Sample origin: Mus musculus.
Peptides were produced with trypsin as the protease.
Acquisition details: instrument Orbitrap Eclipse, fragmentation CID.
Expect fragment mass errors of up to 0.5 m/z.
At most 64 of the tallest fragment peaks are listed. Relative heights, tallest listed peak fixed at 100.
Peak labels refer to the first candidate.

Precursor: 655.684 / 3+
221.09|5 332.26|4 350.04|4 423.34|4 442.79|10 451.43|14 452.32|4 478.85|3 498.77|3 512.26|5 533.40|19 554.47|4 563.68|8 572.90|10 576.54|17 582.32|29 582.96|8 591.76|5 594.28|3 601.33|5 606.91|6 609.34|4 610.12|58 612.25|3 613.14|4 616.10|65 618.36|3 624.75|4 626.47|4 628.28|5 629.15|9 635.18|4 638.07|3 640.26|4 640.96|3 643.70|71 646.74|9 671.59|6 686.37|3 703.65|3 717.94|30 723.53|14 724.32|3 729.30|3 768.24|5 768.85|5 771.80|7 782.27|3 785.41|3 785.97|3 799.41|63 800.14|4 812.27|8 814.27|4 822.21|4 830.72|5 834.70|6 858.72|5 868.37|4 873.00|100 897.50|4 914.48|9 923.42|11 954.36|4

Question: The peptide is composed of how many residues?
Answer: Residues: 13.

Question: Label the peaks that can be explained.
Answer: y2 +TT 221.09 | y6 814.27 | b3 +[TMTpro]-AIH 626.47 | b7++ 576.54 | b9++ +PW 717.94 | b10++ +Y 799.41 | b10+++ 533.40 | b11++ +F 873.00 | b11+++ 582.32 | b12++ +T 923.42 | b12-H2O++ 914.48 | b12+++ or b8-H2O++ 616.10

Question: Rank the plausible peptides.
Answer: [TMTpro]-AIHFIHQPWYFTT (confident, 99%)